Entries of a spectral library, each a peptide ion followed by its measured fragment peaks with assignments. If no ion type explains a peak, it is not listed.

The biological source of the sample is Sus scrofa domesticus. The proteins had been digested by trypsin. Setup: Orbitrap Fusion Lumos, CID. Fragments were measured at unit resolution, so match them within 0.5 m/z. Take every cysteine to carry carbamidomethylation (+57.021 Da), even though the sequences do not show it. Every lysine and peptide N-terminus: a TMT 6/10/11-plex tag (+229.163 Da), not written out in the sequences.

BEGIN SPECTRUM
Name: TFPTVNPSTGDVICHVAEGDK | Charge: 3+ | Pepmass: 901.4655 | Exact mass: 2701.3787
376.2 (458) y1
377.2 (125) y1 M+1
478.3 (161) b2
548.2 (437) y3
677.3 (305) y4
748.2 (1000) y5
749.4 (564) y5 M+1
775.4 (585) b5
776.5 (132) b5 M+1
780.0 (120) b13++
815.4 (102) y13++
847.5 (445) y6
848.5 (199) y6 M+1
859.1 (342) y14++
871.5 (438) b6-H2O
889.5 (299) b6
890.3 (206) b6 M+1
928.5 (439) b15++
964.2 (320) y16++
968.5 (133) b7-H2O
977.9 (503) b16++
984.5 (189) y7
985.4 (100) y7 M+1
1013.9 (564) y17++ or b17++
1077.9 (277) b18++
1113.3 (384) y19++
1144.4 (364) y8
1164.4 (705) b20++
1257.5 (157) y9
1258.5 (117) y9 M+1
1346.6 (238) b11
1347.6 (222) b11 M+1
1445.7 (146) b12
1558.6 (110) b13
1559.5 (107) b13 M+1
END SPECTRUM
Reliability: very high